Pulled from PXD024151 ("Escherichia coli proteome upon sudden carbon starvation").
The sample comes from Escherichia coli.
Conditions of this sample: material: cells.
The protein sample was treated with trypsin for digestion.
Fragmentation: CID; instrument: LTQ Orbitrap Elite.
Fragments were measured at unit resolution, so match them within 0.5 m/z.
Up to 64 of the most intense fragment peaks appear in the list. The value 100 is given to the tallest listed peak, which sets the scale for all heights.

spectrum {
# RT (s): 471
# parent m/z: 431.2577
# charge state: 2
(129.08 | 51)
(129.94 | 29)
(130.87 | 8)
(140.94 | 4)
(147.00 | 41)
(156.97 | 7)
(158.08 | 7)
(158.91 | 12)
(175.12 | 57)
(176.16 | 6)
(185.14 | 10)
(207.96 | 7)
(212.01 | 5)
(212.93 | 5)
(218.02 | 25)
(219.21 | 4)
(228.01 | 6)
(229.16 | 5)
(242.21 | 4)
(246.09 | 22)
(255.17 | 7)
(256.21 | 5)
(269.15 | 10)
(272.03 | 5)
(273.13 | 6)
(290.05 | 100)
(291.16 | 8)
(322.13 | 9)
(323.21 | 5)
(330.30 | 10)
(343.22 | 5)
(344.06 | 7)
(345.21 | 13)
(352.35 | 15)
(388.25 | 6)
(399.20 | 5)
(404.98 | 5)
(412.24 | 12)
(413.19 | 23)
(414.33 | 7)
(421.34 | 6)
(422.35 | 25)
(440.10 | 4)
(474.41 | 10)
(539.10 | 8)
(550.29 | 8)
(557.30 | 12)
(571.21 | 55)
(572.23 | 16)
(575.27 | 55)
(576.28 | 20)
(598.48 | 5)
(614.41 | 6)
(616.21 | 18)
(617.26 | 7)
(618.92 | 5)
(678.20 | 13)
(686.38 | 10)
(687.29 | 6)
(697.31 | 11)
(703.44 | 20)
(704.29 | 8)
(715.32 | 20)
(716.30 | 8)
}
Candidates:
#1 GTKTEVVK: secure, 99%
Mods: none; Chemical formula: C37H68N10O13; Monoisotopic mass: 860.4967 Da; Precursor mass error: +4.8 ppm; Cleavages seen: 6 of 7; Protein match: 3-octaprenyl-4-hydroxybenzoate carboxy-lyase (ubiD, P58194); Residues: 250-257; Residues whose order the peaks leave open: G1-T2
Labelled peaks: 147.00: y_1, 246.09: y_2, 345.21: y_3, 575.27: y_5, 703.44: y_6, 352.35: y_6^2, 158.91: b_2, 388.25: b_4, 616.21: b_6, 715.32: b_7, 129.08: y_1-H2O, 557.30: y_5-H2O, 686.38: y_6-NH3, 140.94: b_2-H2O, 269.15: b_3-H2O, 697.31: b_7-H2O, 422.35: parent-H2O^2, 576.28: y_5+i, 617.26: b_6+i, 704.29: y_6+i, 716.30: b_7+i